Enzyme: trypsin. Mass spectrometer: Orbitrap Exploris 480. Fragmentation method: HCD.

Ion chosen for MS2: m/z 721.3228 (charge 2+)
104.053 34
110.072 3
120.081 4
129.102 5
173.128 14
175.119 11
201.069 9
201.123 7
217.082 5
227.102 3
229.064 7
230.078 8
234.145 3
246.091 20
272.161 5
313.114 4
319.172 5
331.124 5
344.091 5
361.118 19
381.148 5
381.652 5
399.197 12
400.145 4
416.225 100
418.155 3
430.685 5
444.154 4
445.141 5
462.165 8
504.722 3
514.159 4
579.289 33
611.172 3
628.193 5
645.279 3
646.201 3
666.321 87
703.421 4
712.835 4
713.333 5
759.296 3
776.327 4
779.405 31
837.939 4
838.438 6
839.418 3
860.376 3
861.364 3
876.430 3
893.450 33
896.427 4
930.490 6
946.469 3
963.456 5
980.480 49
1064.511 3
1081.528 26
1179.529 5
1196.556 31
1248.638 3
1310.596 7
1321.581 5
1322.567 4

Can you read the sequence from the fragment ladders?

The precursor sits at m/z 721.3228 with charge 2+, so the neutral mass is 1440.631 Da.

From the C-terminus, the y series, with water plus one proton (19.018) as its origin:
y1 175.119: +156.101 = R
y3 319.172: +144.053 = a gap that fits G + S (order open)
y4 416.225: +97.053 = P
y5 579.289: +163.064 = Y
y6 666.321: +87.032 = S
y7 779.405: +113.084 = L/I
y8 893.450: +114.045 = N
y9 980.480: +87.030 = S
y10 1081.528: +101.048 = T
y11 1196.556: +115.028 = D
y12 1310.596: +114.040 = N
From the last y ion up to MH+: 131.04 = M

Series: b; read from: N-terminus; start: a proton (1.007):
b2 246.091: +245.084 = a gap that fits M + N (order open)
b3 361.118: +115.027 = D
b4 462.165: +101.047 = T
b ion 776.327: +314.162 = a gap that fits K + W (order open)

From these steps alone: MNDTSNLSYP[144.053]R. L stands for leucine or isoleucine, which have the same mass.

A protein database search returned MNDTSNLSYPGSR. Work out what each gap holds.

Gap 144.053 -> GS (144.053)
The whole peptide comes to 1440.630 Da, against 1440.631 measured.

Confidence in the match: secure, 99%
Matched peaks: M immonium at 104.053 | internal LS-CO at 173.128 | y1 at 175.119 | internal LS at 201.123 | internal DT at 217.082 | b2-NH3 at 229.064 | internal ND at 230.078 | b2 at 246.091 | internal NDT-H2O at 313.114 | y3 at 319.172 | internal NDT at 331.124 | b3-NH3 at 344.091 | b3 at 361.118 | y4-NH3 at 399.197 | y4 at 416.225 | internal NDTS at 418.155 | b4-H2O at 444.154 | b4-NH3 at 445.141 | b4 at 462.165 | y5 at 579.289 | y6 at 666.321 | b7-NH3 at 759.296 | b7 at 776.327 | y7 at 779.405 | y8-NH3 at 876.430 | y8 at 893.450 | y9-NH3 at 963.456 | y9 at 980.480 | y10 at 1081.528 | y11-NH3 at 1179.529 | y11 at 1196.556 | y12 at 1310.596